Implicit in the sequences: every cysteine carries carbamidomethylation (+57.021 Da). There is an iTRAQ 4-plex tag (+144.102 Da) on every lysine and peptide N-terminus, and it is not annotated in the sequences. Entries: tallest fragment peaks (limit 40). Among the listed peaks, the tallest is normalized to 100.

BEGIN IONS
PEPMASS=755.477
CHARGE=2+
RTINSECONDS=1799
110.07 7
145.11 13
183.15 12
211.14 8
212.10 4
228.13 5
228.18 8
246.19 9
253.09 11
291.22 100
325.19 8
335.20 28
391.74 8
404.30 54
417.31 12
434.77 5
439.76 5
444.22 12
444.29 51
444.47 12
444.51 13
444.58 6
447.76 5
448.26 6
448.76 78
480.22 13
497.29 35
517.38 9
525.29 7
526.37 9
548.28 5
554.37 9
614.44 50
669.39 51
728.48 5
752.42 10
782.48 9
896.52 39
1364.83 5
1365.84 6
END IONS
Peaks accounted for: 291.22 = y1+, 404.30 = y2+, 517.38 = y3+, 614.44 = y4+, 728.48 = y5+, 417.31 = b1+, 554.37 = b2+, 669.39 = b3+, 782.48 = b4+, 391.74 = b4++, 896.52 = b5+, 448.76 = b5++, 497.29 = b6++, 439.76 = b5-H2O++, 526.37 = a2+, 183.15 = internal PL-CO, 211.14 = internal PL, 212.10 = internal NP, 228.13 = internal LN, 253.09 = internal HD, 325.19 = internal LNP, 480.22 = internal HDLN, 110.07 = imm(H), 145.11 = whole tag
First choice: KHDLNPLIK [99%]
Mods: only the fixed ones; Monoisotopic mass: 1508.9404 Da; Explained intensity: 75%; Measured neutral mass: 1508.939 Da; Stretches of unproven order: none

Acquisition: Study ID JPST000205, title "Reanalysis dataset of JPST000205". The sample is from Homo sapiens. Experimental condition: strain: HCT116; material: cells; health: colorectal cancer; itraq mix: metastatic clone (116, 117) vs non-metastatic parent clone (114, 115). The protease here was trypsin. The mass spectrometer used for acquisition was LTQ Orbitrap Velos.